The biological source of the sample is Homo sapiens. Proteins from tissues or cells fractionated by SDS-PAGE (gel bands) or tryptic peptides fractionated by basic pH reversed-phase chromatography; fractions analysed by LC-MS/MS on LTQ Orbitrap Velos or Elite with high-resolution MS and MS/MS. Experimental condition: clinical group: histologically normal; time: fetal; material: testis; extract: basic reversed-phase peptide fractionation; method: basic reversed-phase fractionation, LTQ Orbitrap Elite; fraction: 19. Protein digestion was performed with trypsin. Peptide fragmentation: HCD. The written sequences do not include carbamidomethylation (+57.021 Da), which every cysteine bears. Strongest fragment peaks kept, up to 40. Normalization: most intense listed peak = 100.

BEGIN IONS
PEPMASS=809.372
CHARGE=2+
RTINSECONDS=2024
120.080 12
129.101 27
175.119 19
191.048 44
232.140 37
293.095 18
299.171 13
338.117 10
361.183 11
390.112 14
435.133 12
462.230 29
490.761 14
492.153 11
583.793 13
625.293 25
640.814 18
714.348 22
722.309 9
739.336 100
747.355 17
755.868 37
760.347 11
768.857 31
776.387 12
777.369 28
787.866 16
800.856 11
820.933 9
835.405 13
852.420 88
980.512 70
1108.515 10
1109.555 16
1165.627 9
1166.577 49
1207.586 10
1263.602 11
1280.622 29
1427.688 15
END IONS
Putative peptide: (carb)-M(ox)FNGEKINYTEGR - near certain, 99%
Modified residues: carbamylation on the N-terminus and oxidation on M1; Molecular formula: C68H104N20O24S; Bonds covered: 12 of 12; Taxon: Homo sapiens; Neutral mass: 1616.729 Da; Residues the ladder does not order: none
Fragment matches: immonium F (120.080); y1 (175.119); b1 (191.048); y2 (232.140); b2 (338.117); y3 (361.183); b3-17 (435.133); y4 (462.230); y8(2+) (490.761); b4-17 (492.153); y10(2+) (583.793); y5 (625.293); y11(2+) (640.814); y12(2+) (714.348); b12(2+) (722.309); y6 (739.336); p-64(2+) (777.369); p-17(2+) (800.856); y7 (852.420); y8 (980.512); y9 (1109.555); y10 (1166.577); y11-17 (1263.602); y11 (1280.622); y12 (1427.688)